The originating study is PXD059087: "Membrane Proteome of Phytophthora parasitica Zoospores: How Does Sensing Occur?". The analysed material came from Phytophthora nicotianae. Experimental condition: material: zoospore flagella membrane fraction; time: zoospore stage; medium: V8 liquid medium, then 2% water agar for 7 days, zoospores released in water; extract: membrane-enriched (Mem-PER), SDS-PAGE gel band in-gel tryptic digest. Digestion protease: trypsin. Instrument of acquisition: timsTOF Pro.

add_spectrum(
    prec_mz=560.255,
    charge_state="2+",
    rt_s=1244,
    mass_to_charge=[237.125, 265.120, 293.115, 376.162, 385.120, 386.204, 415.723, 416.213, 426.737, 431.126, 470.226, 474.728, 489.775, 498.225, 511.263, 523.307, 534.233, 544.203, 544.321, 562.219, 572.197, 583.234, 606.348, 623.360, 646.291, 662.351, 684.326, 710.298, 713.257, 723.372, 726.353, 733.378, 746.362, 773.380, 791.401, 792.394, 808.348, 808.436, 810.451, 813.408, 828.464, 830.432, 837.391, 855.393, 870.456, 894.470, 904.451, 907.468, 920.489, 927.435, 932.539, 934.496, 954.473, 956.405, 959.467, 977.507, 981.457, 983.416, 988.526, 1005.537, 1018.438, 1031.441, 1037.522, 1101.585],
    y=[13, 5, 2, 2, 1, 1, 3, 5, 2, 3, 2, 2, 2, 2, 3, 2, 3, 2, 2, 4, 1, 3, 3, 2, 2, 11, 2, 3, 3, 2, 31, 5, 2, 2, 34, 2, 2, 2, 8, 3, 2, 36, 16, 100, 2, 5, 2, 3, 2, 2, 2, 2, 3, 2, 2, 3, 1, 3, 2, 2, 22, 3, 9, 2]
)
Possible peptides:
  TYEGM[Oxidation]DLFK: 0.90
Mods: oxidation on M5
Monoisotopic mass: 1118.4954 Da
Bonds covered: 4 of 8
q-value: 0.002
From protein: Rab GDP dissociation inhibitor (AM587_10009401, W2G5Z9)
Neutral mass: 1118.495 Da
Residues the ladder does not order: G4-D6, L7-K9
Peak identities: 237.125 is a2, 265.120 is b2, 293.115 is internal YE, 662.351 is y6-CH4SO, 713.257 is b6, 726.353 is y6, 791.401 is y7-CH4SO, 837.391 is y7-H2O, 855.393 is y7, 1018.438 is y8